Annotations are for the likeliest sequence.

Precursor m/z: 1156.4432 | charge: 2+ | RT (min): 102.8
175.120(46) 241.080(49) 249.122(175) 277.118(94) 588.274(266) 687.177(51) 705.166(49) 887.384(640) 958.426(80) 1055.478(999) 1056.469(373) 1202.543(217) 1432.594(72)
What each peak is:
y1 +R: 175.120
y4 +SYY: 588.274
y7 +PSD: 887.384
y8 +A: 958.426
y9 +P: 1055.478
y10 +F: 1202.543
y12 +DD: 1432.594
b2 +FE: 277.118
a2: 249.122
ID: FEEEDDDDDFPAPSDSYYR
How sure: 90%
PTMs: none
Elemental formula: C100H130N22O42
Precursor mass error: +0.2 ppm
Matched intensity: 83%
Cleavages seen: 8 of 18
Protein's organism: Macaca mulatta
Measured neutral mass: 2310.872 Da
Stretches of unproven order: F1-E2, E3-D7, P13-D15, S16-Y18

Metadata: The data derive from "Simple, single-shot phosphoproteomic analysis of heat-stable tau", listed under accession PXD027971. Species in the dataset: Macaca mulatta and Rattus norvegicus. The sample: material: dorsolateral prefrontal cortex; time: 28.6 years of age; age group: aged; extract: heat-stable fraction, total lysate (unenriched). The digest was prepared with trypsin. Acquisition instrument: Q Exactive.